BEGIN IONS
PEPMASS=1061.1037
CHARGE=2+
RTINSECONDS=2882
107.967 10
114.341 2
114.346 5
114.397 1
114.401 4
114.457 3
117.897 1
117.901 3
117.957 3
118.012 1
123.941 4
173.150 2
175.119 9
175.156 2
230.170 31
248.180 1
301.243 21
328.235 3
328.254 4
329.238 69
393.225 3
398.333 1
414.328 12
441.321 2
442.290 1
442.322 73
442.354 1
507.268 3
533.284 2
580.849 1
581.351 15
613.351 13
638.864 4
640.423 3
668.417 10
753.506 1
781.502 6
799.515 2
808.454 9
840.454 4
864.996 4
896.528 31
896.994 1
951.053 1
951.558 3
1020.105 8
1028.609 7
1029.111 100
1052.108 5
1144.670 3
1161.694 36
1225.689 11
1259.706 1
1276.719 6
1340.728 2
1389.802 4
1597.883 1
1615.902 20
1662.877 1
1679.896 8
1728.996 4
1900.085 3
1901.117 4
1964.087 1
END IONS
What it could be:
1. (tmt)-VIPELN(deam)GK(tmt)LTGM(ox)AFR	90%
Modified residues: a TMT 6/10/11-plex tag on the N-terminus, deamidation on N6, a TMT 6/10/11-plex tag on K8 and oxidation on M12 | Chemical formula: C90[13C]8H163N21[15N]2O26S | Monoisotopic mass: 2120.2069 Da | Protein: Glyceraldehyde-3-phosphate dehydrogenase (D7RF64) | Protein positions: 217-231 | Order not fixed by the main ion series: P3-E4, G7-M12, A13-F14
Identified fragments: 175.119 y1, 230.170 intact tag, 301.243 a1, 329.238 b1, 393.225 y3, 414.328 a2, 442.322 b2, 533.284 y5-CH4SO, 581.351 y9-CH4SO 2+, 613.351 y9 2+, 640.423 a4, 668.417 b4, 753.506 a5, 781.502 b5, 808.454 y13-CH4SO 2+, 840.454 y13 2+, 864.996 b12 2+, 896.528 b6, 896.994 y14 2+, 1029.111 parent-CH4SO 2+, 1052.108 parent-H2O 2+, 1161.694 y9-CH4SO, 1225.689 y9, 1276.719 y10-CH4SO, 1340.728 y10, 1389.802 y11-CH4SO, 1615.902 y13-CH4SO, 1662.877 y13-NH3, 1679.896 y13, 1728.996 b12

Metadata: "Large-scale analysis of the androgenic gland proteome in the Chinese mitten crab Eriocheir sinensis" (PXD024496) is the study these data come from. Species of origin: Eriocheir sinensis. Sample details: material: androgenic gland. Proteolysis: trypsin. Measured on Q Exactive HF (HCD).